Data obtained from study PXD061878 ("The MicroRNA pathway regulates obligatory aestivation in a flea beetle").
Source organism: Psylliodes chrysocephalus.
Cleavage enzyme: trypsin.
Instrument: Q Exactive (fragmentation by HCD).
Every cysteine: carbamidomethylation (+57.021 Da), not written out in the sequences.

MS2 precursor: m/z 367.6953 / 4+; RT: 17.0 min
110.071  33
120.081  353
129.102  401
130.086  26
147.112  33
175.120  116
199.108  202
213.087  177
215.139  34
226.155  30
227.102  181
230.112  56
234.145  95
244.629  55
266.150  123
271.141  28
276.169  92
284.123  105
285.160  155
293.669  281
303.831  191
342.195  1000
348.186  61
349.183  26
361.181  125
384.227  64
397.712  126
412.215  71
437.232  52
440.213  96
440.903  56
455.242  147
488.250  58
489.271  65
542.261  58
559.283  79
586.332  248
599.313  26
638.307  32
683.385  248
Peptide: FKPDAPEPPKADR
Match probability: 99%
PTMs: none; Theoretical neutral mass: 1466.7518 Da; Bonds covered: 9 of 12; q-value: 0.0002; Observed mass: 1466.752 Da
Fragment assignments:
- 120.08: immonium F
- 175.12: y1
- 199.11: internal PE-CO
- 213.09: internal PD
- 226.16: internal KP
- 227.10: internal PE
- 244.63: b4++
- 271.14: b5-H2O++
- 276.17: b2
- 284.12: internal PDA
- 285.16: y5-NH3++
- 293.67: y5++
- 303.83: y8+++
- 342.20: y6++
- 361.18: y3
- 397.71: y7-H2O++
- 412.22: internal KPDA
- 440.90: y12+++
- 455.24: y8++
- 488.25: b4
- 489.27: y4
- 542.26: b5-NH3
- 559.28: b5
- 586.33: y5
- 683.39: y6